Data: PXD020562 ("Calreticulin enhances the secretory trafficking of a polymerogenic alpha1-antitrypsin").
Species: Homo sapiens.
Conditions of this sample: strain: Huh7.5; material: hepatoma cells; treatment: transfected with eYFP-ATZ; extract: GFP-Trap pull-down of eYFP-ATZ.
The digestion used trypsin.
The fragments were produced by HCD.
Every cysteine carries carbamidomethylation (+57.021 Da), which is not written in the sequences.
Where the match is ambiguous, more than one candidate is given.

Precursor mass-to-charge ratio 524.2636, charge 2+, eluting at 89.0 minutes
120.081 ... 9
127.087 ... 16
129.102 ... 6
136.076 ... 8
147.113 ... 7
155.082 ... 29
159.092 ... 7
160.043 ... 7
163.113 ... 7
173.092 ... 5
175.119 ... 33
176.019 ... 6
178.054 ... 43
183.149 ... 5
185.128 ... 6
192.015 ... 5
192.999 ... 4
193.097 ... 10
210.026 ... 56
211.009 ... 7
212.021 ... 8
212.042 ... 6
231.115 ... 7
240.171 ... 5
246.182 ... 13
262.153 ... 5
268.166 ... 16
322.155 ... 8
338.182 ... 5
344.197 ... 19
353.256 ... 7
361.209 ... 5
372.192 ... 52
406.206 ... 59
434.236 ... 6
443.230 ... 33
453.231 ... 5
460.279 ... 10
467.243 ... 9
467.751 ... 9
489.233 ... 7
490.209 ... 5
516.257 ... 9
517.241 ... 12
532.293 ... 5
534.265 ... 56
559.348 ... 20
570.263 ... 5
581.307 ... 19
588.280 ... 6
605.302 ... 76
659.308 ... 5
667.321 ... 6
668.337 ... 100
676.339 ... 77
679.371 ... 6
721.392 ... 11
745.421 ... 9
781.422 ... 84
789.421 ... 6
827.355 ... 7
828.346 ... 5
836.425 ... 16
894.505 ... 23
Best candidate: [-17.0265]-QFIAAQGSSR [0.99]
Formula: C45H70N14O15
Calculated monoisotopic mass: 1046.5145 Da
From protein: Bifunctional glutamate/proline--tRNA ligase (EPRS1, P07814)
Taxon: Homo sapiens
Measured neutral mass: 1046.513 Da
Residues the ladder does not order: Q1-F2, G7-S8
Fragment annotation: Imm-F (120.08), y1+ (175.12), internal IA (185.13), a2+ (231.12), y2+ (262.15), a3+ (344.20), b3+ (372.19), y4+ (406.21), b4+ (443.23), y5-H2O+ (516.26), y5-NH3+ (517.24), y5+ (534.27), y6-NH3+ (588.28), y6+ (605.30), y7-NH3+ (659.31), y7+ (676.34), y8+ (789.42)
Likely also present: EATWVVDVK, 2+, precursor 523.78. Ions: y1+ (147.11), y2+ (246.18), y3+ (361.21), y4+ (460.28), y5+ (559.35), y6+ (745.42)